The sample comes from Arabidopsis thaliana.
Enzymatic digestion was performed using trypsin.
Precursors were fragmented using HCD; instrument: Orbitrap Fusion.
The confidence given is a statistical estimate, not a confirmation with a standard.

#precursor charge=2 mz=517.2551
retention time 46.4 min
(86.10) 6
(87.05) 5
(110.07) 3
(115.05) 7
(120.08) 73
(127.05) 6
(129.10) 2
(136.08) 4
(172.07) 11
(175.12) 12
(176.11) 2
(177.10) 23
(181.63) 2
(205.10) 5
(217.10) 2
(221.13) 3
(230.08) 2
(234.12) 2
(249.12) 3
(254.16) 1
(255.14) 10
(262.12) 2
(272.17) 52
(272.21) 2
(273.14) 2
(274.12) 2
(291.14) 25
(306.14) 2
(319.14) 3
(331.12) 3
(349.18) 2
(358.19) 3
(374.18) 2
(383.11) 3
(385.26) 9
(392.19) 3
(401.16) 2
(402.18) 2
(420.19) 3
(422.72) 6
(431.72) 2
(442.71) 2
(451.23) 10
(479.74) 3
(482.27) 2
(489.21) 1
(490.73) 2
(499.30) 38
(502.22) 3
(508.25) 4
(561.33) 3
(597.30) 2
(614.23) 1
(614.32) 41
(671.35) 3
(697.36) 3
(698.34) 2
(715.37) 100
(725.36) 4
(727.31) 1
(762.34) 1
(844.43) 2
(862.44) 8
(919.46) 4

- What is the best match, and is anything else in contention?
  GGGFTDNIPR - 99%

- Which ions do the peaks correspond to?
  immonium L/I 86.10 | a2 87.05 | b2 115.05 | immonium F 120.08 | b3 172.07 | y1 175.12 | int. GF-CO 177.10 | int. GF 205.10 | int. FT-CO 221.13 | int. DN 230.08 | int. FT 249.12 | y2-H2O 254.16 | y2-NH3 255.14 | int. GGF 262.12 | y2 272.17 | a4 291.14 | int. GFT 306.14 | b4 319.14 | int. TDN 331.12 | y6-H2O^2 349.18 | y6^2 358.19 | y3 385.26 | a5 392.19 | b5-H2O 402.18 | b5 420.19 | y7-H2O^2 422.72 | y7^2 431.72 | y8-H2O^2 451.23 | y9-H2O^2 479.74 | y4-NH3 482.27 | y4 499.30 | precursor-H2O^2 508.25 | y5-NH3 597.30 | y5 614.32 | y6-H2O 697.36 | y6-NH3 698.34 | y6 715.37 | b8 762.34 | y7-H2O 844.43 | y7 862.44 | y8 919.46